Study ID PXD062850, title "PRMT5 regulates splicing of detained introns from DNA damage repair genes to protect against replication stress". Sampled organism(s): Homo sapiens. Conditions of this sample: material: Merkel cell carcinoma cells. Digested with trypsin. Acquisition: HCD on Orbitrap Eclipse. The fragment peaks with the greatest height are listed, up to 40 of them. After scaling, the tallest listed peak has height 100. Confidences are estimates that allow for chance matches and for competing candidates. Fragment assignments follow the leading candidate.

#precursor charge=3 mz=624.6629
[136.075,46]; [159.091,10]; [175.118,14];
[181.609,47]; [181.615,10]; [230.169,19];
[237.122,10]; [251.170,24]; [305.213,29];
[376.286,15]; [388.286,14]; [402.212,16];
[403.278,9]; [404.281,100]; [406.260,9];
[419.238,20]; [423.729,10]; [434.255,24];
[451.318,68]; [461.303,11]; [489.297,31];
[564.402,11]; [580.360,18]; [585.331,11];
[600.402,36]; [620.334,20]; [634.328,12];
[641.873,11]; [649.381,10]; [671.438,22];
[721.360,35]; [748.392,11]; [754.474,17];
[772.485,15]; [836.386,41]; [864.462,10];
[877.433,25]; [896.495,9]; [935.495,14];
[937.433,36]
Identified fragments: y1 +R at 175.12 | y3 +PF at 419.24 | y5 +SQ at 634.33 | y6 +S at 721.36 | y7 +N[Deamidated] at 836.39 | y8 +T at 937.43 | b1 +[TMTpro]-V at 404.28 | b3 +PV at 600.40 | b4 +A at 671.44 | b5 +T at 772.49 | y3-NH3 at 402.21 | b5-H2O at 754.47 | a1 at 376.29 | imm Y at 136.08 | cleaved tag at 305.21
Potential peptides:
1. [TMTpro]-VPVATYTN[Deamidated]SSQPFR	firm, 99%
Chemical formula: C78[13C]7H131N19[15N]2O26
Intensity explained: 51%
Protein: DNA polymerase delta subunit 2 (POLD2, P49005)
Precursor neutral mass: 1870.967 Da